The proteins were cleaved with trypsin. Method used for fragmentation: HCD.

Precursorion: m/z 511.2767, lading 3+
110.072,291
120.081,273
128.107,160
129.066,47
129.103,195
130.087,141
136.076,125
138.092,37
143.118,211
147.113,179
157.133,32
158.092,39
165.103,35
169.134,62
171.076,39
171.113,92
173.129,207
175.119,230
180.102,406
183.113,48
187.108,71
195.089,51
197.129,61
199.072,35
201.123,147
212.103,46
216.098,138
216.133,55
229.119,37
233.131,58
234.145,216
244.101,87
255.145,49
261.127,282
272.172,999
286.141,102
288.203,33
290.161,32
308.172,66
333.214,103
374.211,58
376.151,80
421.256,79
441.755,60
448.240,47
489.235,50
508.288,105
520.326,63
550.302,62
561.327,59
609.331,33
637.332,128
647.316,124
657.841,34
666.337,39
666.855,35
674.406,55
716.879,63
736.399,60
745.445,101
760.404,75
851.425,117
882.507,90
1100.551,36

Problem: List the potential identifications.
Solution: VTNTSFHAILDVSK
Assignment confidence: 99%

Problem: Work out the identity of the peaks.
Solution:
| m/z | ion |
|---|---|
| 110.072 | H immonium |
| 120.081 | F immonium |
| 129.103 | y1-H2O+ |
| 130.087 | y1-NH3+ |
| 147.113 | y1+ |
| 173.129 | a2+ |
| 183.113 | b2-H2O+ |
| 201.123 | b2+ |
| 216.133 | y2-H2O+ |
| 234.145 | y2+ |
| 333.214 | y3+ |
| 441.755 | y8++ |
| 448.240 | y4+ |
| 561.327 | y5+ |
| 609.331 | y11++ |
| 657.841 | y12-NH3++ |
| 674.406 | y6+ |
| 716.879 | y13++ |
| 745.445 | y7+ |
| 882.507 | y8+ |

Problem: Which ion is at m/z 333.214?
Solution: m/z 333.214: y3+, the last 3 residues (VSK), charge 1+.

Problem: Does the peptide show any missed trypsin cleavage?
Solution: None were missed.

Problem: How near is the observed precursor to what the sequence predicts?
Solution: Taking 511.2753 as the calculated m/z, the error equals +2.6 ppm.